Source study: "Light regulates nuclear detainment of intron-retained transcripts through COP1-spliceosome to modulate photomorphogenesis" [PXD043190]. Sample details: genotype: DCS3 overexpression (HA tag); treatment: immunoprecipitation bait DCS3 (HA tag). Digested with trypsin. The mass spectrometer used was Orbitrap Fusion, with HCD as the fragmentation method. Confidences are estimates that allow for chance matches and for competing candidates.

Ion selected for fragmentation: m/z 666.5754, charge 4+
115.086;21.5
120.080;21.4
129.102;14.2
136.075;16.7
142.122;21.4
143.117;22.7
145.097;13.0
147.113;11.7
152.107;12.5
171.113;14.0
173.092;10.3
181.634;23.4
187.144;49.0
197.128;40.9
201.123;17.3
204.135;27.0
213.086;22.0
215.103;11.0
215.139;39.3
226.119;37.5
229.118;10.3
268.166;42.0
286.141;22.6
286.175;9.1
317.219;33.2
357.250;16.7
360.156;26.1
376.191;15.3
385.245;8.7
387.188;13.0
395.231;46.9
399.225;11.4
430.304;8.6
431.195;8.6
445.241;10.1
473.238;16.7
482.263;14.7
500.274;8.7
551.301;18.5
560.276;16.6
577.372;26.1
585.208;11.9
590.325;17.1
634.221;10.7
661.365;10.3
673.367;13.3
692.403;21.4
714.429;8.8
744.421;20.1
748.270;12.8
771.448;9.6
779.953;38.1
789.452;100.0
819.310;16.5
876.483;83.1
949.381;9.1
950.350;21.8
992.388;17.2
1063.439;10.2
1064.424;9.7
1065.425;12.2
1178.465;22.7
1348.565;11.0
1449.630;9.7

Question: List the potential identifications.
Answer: LTAVDLMAYSHMDNPQSPDFLLGK (very high, 99%)

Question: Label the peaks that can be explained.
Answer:
ion	m/z
Imm-F	120.080
y1-H2O	129.102
Imm-Y	136.075
internal-AV-CO	143.117
internal-TA-CO	145.097
y1	147.113
internal-AV	171.113
internal-TA	173.092
a2	187.144
b2-H2O	197.128
internal-DL-CO	201.123
y2	204.135
internal-PD	213.086
internal-VD	215.103
b2	215.139
internal-PQ	226.119
internal-DL	229.118
b3-H2O	268.166
internal-AVD	286.141
b3	286.175
y3	317.219
a4	357.250
internal-PDF	360.156
b4	385.245
internal-TAVD	387.188
y7++	395.231
internal-AVDL	399.225
y4	430.304
internal-DLMA	431.195
internal-PDFL	473.238
b5-H2O	482.263
b5	500.274
y10++	551.301
y5	577.372
y6	692.403
y7-H2O	771.448
y7	789.452
y8	876.483

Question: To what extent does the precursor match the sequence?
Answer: The expected m/z is 666.5766, making the error -1.7 ppm.